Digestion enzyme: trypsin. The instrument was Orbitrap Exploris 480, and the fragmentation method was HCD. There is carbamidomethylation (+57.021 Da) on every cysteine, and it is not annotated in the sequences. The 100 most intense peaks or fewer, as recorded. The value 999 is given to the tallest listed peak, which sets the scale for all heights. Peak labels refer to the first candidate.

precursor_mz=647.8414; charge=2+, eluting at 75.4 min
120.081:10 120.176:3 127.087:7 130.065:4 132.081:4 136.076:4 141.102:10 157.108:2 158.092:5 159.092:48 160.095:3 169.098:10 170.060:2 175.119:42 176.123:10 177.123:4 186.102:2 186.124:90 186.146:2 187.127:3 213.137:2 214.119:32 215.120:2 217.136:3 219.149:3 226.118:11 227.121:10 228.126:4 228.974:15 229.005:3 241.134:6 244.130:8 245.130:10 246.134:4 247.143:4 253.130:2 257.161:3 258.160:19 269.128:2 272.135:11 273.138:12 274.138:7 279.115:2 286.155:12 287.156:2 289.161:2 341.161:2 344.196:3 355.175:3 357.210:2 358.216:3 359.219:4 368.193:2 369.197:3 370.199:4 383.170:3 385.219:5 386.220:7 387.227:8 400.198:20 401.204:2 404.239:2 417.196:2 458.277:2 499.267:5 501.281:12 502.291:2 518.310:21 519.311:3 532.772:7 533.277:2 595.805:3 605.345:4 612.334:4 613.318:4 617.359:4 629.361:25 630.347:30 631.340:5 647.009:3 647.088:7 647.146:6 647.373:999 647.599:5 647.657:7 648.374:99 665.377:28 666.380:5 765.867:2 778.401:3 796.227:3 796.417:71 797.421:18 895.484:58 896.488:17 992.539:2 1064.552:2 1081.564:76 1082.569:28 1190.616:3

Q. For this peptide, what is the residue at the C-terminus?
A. That is arginine (R).

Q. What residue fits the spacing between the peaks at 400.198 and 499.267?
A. Here the gap is 99.069, a match for valine (V) with its residue mass of 99.068.

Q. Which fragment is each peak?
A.
  120.081 F immonium
  157.108 y1-H2O
  158.092 y1-NH3
  159.092 W immonium
  160.095 W immonium 13C
  175.119 y1
  176.123 y1 13C
  186.124 a2
  187.127 a2 13C
  214.119 b2
  215.120 b2 13C
  219.149 internal-FV-CO
  245.130 internal-FP
  246.134 internal-FP 13C
  247.143 internal-FV
  257.161 y2-NH3
  258.160 internal-VW-CO
  279.115 internal-MF
  286.155 internal-VW
  287.156 internal-VW 13C
  344.196 internal-PFV
  383.170 b3-NH3
  400.198 b3
  401.204 b3 13C
  417.196 internal-WVM
  499.267 b4
  501.281 y4-NH3
  518.310 y4
  519.311 y4 13C
  532.772 y8-NH3++
  533.277 y8-NH3++ 13C
  665.377 y5
  666.380 y5 13C
  796.417 y6
  797.421 y6 13C
  895.484 y7
  896.488 y7 13C
  1081.564 y8
  1082.569 y8 13C

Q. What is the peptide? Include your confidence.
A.
1. NVWVMFPFVR	0.99

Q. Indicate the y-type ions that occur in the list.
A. y1, y4, y5, y6, y7 and y8.

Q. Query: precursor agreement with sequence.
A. Error -0.8 ppm vs. calculated m/z 647.8419.

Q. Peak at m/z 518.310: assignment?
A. The signal at m/z 518.310 is annotated y4: the last 4 residues (PFVR), charge 1+.

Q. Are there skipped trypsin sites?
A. None were missed.